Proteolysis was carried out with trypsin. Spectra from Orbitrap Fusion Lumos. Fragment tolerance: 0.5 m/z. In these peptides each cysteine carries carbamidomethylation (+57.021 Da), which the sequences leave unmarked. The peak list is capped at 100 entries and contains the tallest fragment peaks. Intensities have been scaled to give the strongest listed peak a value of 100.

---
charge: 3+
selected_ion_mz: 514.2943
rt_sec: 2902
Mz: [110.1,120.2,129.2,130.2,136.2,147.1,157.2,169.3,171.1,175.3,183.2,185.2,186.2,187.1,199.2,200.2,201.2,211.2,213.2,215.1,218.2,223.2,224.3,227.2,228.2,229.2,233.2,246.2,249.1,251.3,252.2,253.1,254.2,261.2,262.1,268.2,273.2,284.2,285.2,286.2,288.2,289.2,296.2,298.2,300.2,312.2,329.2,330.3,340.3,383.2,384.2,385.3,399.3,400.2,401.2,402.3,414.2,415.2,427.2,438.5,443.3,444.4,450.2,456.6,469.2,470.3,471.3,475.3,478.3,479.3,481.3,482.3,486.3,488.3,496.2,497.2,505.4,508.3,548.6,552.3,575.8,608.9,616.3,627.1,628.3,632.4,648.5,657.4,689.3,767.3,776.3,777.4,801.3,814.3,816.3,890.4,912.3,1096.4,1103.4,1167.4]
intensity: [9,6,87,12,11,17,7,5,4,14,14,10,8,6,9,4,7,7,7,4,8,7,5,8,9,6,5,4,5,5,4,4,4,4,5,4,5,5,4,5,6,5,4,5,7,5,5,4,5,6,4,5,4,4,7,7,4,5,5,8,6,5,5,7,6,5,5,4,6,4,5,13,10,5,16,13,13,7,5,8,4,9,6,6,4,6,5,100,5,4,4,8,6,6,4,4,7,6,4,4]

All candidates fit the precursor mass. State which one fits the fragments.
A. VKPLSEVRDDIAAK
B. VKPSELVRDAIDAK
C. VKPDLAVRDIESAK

Answer A: VKPLSEVRDDIAAK. Ion types: b and y; matched: 15 for A, 9 for B and 6 for C.

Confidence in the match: confident, 99%
Peak labels: 129.2 -> y1-H2O; 147.1 -> y1; 218.2 -> y2; 228.2 -> b2; 402.3 -> y4; 438.5 -> b4; 608.9 -> y11²⁺; 632.4 -> y6; 657.4 -> y12²⁺